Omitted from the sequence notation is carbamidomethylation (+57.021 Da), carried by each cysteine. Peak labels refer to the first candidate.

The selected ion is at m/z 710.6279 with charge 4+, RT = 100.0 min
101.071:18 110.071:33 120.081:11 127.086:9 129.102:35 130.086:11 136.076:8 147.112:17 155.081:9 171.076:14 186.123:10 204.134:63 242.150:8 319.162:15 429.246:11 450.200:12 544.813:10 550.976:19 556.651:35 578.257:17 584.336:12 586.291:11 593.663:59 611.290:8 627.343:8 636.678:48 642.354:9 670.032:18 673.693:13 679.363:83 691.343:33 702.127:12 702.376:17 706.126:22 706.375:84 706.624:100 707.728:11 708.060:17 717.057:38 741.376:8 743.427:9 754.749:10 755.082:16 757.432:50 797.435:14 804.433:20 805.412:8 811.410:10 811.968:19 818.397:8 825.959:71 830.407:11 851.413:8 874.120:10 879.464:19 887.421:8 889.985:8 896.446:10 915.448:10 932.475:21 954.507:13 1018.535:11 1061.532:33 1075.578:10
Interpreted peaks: 147.112 y1+ +K, 204.134 y2+ +G, 319.162 y3+ +N[+0.9840], 450.200 y4+ +M, 578.257 y5+ +Q, 691.343 y6+ +I, 804.433 y7+ +I, 932.475 y8+ +Q, 1061.532 y9+ +E, 544.813 b9++, 757.432 b13++, 825.959 b14++ +H, 550.976 b14+++, 889.985 b15++ +Q, 593.663 b15+++, 954.507 b16++ +E, 636.678 b16+++, 1018.535 b17++ +Q, 679.363 b17+++, 717.057 b18+++ +I, 754.749 b19+++ +I, 797.435 b20+++ +Q, 879.464 b22+++ +MN[+0.9840], 129.102 y1-H2O+, 130.086 y1-NH3+, 186.123 y2-H2O+, 915.448 y8-NH3+, 586.291 y10-H2O++, 584.336 b10-H2O++, 706.126 p-H2O++++, 706.375 p-NH3++++, 242.150 internal QI, 101.071 Imm-Q, 110.071 Imm-H, 706.624 p-NH3++++ isotope, 755.082 b19+++ isotope
Peptide call: LPERLVHSRPLSQHQEQIIQMN[+0.9840]GK [99%]
PTMs: deamidation on N22; Backbone bonds with an ion: 12 of 23; Protein: Protein piccolo (PCLO, Q9Y6V0); Protein's organism: Homo sapiens

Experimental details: The sample material stems from Homo sapiens. The sample: material: brain; extract: sarkosyl-insoluble fraction; method: label-free LC-MS/MS, Q Exactive Plus. Protease: trypsin. The technique used to fragment the peptides was HCD.